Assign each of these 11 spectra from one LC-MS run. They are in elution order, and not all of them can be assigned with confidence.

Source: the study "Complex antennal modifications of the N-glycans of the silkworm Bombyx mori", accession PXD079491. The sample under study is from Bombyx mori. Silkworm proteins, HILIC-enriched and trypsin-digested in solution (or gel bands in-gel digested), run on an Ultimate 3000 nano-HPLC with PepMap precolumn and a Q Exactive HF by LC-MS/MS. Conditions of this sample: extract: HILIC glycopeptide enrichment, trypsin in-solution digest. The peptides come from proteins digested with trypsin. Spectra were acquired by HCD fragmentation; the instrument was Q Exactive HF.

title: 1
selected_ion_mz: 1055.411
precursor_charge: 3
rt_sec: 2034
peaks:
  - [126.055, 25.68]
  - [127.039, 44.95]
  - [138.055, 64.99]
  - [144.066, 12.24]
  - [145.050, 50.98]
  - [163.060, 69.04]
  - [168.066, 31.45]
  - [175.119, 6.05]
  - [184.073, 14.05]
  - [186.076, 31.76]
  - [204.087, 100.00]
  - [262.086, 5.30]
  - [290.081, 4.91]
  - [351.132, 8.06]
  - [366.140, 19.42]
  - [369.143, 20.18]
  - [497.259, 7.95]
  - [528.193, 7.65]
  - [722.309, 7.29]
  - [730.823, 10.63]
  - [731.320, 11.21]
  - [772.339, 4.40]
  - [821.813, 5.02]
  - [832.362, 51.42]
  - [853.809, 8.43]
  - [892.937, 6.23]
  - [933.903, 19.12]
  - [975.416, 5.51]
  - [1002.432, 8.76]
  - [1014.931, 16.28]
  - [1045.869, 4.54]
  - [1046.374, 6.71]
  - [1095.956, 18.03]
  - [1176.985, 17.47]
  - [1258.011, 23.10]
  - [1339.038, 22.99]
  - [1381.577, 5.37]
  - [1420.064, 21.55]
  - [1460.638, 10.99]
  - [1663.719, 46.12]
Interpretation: TC(+57.02)IVN(+1702.58)C(+57.02)TDGQHR selected as M+1
Estimated confidence: 90%
Modified residues: carbamidomethylation on C2, an N-glycan of composition HexNAc2Hex8 on N5 and carbamidomethylation on C6 | Calculated monoisotopic mass: 3162.2110 Da | Residues the ladder does not order: T1-C2, I3-D8, G9-H11
Fragment ions:
ox HexNAc fragment	138.055
ox HexNAc fragment	144.066
ox HexNAc-2H2O	168.066
y1	175.119
ox HexNAc-H2O	186.076
ox HexNAc	204.087
b2	262.086
ox HexHexNAc	366.140
y4	497.259
ox Hex2HexNAc	528.193
Y0++	730.823
Y0++ 13C	731.320
Y1++	832.362
Y2++	933.903
Y3++	1014.931
Y4++	1095.956
Y5++	1176.985
Y0	1460.638
Y1	1663.719

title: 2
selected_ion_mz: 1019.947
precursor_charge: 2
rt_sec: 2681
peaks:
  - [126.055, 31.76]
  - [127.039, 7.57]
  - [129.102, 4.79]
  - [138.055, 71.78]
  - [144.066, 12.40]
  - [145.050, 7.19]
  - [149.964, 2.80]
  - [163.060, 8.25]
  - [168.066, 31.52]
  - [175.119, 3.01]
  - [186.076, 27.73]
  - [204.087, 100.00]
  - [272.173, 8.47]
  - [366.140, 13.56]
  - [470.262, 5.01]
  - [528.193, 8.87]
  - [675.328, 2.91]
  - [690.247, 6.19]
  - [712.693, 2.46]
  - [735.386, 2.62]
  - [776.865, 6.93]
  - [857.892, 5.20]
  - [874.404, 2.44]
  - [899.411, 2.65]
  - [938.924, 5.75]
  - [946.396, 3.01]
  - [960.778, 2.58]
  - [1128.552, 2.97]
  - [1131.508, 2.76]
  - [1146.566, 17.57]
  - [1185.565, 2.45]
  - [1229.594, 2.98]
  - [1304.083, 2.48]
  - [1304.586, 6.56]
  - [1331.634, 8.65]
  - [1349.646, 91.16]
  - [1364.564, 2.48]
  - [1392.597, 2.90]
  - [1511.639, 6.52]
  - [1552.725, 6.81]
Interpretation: unknown

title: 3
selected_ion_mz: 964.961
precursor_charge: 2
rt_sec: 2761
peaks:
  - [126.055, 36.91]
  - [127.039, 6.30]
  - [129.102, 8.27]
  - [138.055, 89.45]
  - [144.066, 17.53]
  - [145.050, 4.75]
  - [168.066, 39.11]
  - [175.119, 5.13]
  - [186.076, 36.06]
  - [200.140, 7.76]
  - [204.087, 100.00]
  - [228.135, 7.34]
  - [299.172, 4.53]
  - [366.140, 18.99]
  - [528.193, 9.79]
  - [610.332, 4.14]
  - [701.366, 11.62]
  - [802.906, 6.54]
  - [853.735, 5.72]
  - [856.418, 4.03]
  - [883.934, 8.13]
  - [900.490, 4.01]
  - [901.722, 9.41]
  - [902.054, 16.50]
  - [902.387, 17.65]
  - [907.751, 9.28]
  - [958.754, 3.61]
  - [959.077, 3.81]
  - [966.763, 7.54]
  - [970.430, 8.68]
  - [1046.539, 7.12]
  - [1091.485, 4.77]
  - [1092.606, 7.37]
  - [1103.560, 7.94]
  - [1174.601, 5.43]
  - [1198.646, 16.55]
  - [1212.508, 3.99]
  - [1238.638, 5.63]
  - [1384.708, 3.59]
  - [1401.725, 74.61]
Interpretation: unidentified

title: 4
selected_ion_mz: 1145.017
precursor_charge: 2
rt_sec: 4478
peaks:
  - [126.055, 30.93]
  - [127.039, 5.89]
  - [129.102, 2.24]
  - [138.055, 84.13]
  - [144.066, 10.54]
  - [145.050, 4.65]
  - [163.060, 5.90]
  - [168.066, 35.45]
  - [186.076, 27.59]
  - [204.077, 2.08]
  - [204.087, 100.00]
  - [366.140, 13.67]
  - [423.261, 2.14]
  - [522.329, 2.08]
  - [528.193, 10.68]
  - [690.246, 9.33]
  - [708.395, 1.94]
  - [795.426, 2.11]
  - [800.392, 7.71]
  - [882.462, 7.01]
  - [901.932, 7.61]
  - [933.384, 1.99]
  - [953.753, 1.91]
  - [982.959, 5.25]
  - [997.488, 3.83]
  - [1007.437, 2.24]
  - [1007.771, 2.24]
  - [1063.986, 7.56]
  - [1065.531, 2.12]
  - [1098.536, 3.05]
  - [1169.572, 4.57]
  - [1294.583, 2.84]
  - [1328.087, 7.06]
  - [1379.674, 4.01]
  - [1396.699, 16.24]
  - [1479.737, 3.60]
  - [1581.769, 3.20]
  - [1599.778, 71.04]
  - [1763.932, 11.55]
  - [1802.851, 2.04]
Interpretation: IN(+892.32)ATDSSGEVYLK
Estimated confidence: 90%
Modified residues: an N-glycan of composition HexNAc2Hex3 on N2 | Calculated monoisotopic mass: 2288.0054 Da | Residues the ladder does not order: I1-N2, G8-E9, Y11-K13
Fragment ions:
y1-H2O	129.102
ox HexNAc fragment	138.055
ox HexNAc fragment	144.066
ox HexNAc-2H2O	168.066
ox HexNAc-H2O	186.076
ox HexNAc	204.087
ox HexHexNAc	366.140
y3	423.261
y4	522.329
ox Hex2HexNAc	528.193
y6	708.395
y7	795.426
Y1++	800.392
y8	882.462
Y2++	901.932
Y3++	982.959
y9	997.488
Y4++	1063.986
y10	1098.536
y11	1169.572
Y0	1396.699
Y1	1599.778
Y2	1802.851

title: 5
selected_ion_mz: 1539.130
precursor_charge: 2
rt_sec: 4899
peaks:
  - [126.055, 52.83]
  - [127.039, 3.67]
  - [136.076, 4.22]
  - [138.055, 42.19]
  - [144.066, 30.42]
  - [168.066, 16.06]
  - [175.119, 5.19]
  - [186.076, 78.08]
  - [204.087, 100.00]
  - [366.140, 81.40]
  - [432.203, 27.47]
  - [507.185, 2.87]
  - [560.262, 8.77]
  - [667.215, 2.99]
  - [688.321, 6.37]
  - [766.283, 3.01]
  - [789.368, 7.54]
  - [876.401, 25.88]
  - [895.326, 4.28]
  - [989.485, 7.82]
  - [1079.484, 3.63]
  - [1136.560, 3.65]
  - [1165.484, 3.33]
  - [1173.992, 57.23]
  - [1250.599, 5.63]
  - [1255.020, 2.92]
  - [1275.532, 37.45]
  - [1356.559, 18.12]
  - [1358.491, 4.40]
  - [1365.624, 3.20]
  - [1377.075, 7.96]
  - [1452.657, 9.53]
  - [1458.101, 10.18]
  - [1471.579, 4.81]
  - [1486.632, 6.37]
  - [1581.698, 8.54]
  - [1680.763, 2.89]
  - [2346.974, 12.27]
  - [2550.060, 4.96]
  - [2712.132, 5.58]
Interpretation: DGYGNC(+57.02)VESDNFISTQQPC(+57.02)R + O-linked sugar of composition HexNAc2Hex2 (+730.264 Da) (site open)
Estimated confidence: 90%
Fragment ions:
imm Y	136.076
ox HexNAc fragment	138.055
ox HexNAc fragment	144.066
ox HexNAc-2H2O	168.066
y1	175.119
ox HexNAc-H2O	186.076
ox HexNAc	204.087
ox HexHexNAc	366.140
y3	432.203
b5	507.185
y4	560.262
b6	667.215
y5	688.321
b7	766.283
y6	789.368
y7	876.401
b8	895.326
y8	989.485
y9	1136.560
Y0++	1173.992
y10	1250.599
Y1++	1275.532
b12	1358.491
y11	1365.624
y12	1452.657
b13	1471.579
y13	1581.698
y14	1680.763
Y0	2346.974
Y1	2550.060

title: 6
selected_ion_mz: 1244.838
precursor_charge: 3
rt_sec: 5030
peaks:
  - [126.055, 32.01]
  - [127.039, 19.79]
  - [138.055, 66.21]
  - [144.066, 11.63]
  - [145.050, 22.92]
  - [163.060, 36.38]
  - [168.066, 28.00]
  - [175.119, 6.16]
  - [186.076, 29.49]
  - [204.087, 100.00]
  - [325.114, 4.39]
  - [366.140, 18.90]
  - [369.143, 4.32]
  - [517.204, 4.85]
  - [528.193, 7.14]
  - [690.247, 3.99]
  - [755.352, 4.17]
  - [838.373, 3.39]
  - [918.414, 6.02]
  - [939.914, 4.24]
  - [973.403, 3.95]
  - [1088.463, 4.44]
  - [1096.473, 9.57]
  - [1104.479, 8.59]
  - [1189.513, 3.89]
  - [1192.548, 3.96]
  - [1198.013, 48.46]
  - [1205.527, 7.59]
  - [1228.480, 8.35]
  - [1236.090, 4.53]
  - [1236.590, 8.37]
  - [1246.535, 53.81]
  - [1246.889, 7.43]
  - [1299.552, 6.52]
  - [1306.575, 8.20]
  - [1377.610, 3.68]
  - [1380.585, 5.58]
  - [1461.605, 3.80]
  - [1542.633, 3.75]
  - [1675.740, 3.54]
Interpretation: WSGGEPSNATTGEYC(+57.02)GSIYR with an N-glycan of about 1541 Da, composition not settled
Estimated confidence: 90%
Fragment ions:
ox HexNAc fragment	138.055
ox HexNAc fragment	144.066
ox HexNAc-2H2O	168.066
y1	175.119
ox HexNAc-H2O	186.076
ox HexNAc	204.087
ox HexHexNAc	366.140
b5	517.204
ox Hex2HexNAc	528.193
y6	755.352
y15++	838.373
y7	918.414
b11	1088.463
Y0++	1096.473
y9	1104.479
Y1++	1198.013
y10	1205.527
Y2++	1299.552
y11	1306.575
y12	1377.610
Y3++	1380.585
Y4++	1461.605
Y5++	1542.633
y15	1675.740

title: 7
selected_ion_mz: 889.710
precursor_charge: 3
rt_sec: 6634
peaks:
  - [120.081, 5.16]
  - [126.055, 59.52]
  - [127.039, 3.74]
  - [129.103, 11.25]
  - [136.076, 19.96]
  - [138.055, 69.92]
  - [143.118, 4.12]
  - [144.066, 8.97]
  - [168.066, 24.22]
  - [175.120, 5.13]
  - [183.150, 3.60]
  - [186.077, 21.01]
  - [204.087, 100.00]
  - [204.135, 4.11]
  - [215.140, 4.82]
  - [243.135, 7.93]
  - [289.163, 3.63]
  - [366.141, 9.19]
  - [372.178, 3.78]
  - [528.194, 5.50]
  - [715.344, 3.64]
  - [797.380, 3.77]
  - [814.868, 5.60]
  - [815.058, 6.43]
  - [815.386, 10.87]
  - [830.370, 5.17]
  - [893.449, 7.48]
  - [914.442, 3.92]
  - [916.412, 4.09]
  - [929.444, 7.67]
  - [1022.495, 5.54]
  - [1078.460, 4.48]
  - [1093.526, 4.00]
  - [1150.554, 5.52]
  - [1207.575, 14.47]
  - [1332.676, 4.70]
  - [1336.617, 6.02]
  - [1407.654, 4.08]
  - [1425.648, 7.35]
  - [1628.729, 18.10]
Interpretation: unidentified

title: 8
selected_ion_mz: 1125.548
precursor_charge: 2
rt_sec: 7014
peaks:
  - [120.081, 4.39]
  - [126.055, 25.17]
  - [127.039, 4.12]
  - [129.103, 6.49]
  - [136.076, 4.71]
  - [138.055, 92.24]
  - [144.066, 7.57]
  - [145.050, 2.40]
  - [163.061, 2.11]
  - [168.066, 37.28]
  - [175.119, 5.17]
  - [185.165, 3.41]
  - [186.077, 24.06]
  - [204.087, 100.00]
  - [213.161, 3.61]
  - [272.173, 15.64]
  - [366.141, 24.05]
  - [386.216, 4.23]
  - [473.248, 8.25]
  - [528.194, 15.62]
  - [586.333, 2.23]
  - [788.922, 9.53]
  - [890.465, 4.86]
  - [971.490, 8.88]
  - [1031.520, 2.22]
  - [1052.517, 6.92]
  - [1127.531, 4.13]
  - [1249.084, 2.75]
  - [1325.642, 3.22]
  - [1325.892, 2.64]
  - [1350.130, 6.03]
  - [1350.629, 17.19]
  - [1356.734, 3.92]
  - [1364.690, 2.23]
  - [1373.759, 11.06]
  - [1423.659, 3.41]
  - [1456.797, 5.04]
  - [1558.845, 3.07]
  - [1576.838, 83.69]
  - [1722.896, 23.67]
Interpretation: VLFSVQN(+876.32)ISNPR
Estimated confidence: 90%
Modified residues: an N-glycan of composition HexNAc2Hex2Fuc1 on N7 | Calculated monoisotopic mass: 2249.0686 Da | Residues the ladder does not order: V1-L2, F3-N7
Fragment ions:
imm F	120.081
ox HexNAc fragment	138.055
ox HexNAc fragment	144.066
ox HexNAc-2H2O	168.066
y1	175.119
a2	185.165
ox HexNAc-H2O	186.077
ox HexNAc	204.087
b2	213.161
y2	272.173
ox HexHexNAc	366.141
y3	386.216
y4	473.248
ox Hex2HexNAc	528.194
y5	586.333
Y1++	788.922
Y2++	890.465
Y3++	971.490
Y4++	1052.517
Y0	1373.759
Y1	1576.838
Y1+Fuc	1722.896

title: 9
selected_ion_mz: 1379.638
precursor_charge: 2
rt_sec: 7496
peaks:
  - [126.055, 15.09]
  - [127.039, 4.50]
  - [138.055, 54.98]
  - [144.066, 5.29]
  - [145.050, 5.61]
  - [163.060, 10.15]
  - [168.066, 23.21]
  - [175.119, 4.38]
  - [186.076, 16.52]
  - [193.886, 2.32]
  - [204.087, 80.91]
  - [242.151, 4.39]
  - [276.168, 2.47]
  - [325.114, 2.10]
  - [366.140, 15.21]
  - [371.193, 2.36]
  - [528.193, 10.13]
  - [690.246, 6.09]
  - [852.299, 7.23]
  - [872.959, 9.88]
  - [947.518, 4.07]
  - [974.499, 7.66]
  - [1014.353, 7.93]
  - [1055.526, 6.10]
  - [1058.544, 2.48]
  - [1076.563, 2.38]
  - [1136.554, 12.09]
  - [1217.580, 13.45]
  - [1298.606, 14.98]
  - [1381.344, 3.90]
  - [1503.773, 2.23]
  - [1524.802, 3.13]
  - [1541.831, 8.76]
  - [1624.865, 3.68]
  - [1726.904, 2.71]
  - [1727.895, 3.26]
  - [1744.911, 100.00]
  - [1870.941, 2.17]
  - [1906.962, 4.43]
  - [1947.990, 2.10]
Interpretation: LQEANLEGALN(+1216.42)LTR
Estimated confidence: 90%
Modified residues: an N-glycan of composition HexNAc2Hex5 on N11 | Calculated monoisotopic mass: 2757.2438 Da | Residues the ladder does not order: L1-Q2, A4-L12
Fragment ions:
ox HexNAc fragment	138.055
ox HexNAc fragment	144.066
ox HexNAc-2H2O	168.066
y1	175.119
ox HexNAc-H2O	186.076
ox HexNAc	204.087
b2	242.151
y2	276.168
ox HexHexNAc	366.140
b3	371.193
ox Hex2HexNAc	528.193
Y1++	872.959
Y2++	974.499
Y3++	1055.526
b11-NH3	1136.554
Y5++	1217.580
Y0	1541.831
Y1	1744.911
Y2	1947.990

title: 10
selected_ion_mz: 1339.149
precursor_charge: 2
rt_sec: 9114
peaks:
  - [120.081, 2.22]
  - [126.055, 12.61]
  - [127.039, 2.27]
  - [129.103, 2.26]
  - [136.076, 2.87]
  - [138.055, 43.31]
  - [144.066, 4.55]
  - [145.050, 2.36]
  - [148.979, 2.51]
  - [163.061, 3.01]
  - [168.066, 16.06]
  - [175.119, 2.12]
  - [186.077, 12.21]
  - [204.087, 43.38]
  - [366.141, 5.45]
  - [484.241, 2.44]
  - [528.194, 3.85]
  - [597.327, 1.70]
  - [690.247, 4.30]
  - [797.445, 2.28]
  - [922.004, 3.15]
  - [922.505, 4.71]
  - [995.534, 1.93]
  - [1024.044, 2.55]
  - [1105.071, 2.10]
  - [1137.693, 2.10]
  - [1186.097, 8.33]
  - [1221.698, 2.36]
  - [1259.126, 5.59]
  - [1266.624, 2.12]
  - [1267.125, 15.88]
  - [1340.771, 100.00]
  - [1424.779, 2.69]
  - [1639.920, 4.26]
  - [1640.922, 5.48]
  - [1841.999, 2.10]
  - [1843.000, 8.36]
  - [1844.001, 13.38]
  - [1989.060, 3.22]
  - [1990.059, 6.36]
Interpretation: unidentified

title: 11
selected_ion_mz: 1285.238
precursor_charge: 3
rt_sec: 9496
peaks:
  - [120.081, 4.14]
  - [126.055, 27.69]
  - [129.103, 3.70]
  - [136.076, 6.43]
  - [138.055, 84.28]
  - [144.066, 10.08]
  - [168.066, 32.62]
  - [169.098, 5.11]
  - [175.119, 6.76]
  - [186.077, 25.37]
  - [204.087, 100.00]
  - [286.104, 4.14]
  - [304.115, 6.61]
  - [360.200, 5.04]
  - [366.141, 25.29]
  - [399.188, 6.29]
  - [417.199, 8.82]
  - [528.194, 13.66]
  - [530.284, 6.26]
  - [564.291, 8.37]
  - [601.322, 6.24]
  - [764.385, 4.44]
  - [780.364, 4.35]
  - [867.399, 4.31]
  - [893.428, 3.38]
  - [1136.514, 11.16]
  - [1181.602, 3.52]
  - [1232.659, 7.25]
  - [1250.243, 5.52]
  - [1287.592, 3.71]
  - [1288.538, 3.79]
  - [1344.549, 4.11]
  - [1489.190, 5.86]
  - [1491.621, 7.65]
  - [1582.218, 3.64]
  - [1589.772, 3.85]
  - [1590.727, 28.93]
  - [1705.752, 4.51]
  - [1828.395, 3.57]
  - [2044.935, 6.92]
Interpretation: SDTLIAYENEPEITIFC(+57.02)N(+876.32)SSEGFNAR
Estimated confidence: 90%
Modified residues: carbamidomethylation on C17 and an N-glycan of composition HexNAc2Hex2Fuc1 on N18 | Calculated monoisotopic mass: 3852.6670 Da | Residues the ladder does not order: S1-T3, N9-E10, P11-I15, F16-N18, S20-E21, G22-F23, N24-A25
Fragment ions:
imm F	120.081
imm Y	136.076
ox HexNAc fragment	138.055
ox HexNAc fragment	144.066
ox HexNAc-2H2O	168.066
y1	175.119
ox HexNAc-H2O	186.077
ox HexNAc	204.087
b3-H2O	286.104
b3	304.115
y3	360.200
ox HexHexNAc	366.141
b4-H2O	399.188
b4	417.199
ox Hex2HexNAc	528.194
b5	530.284
y5	564.291
b6	601.322
b7	764.385
y7	780.364
y8	867.399
b8	893.428
b10	1136.514
y11	1288.538
Y0++	1489.190
Y1++	1590.727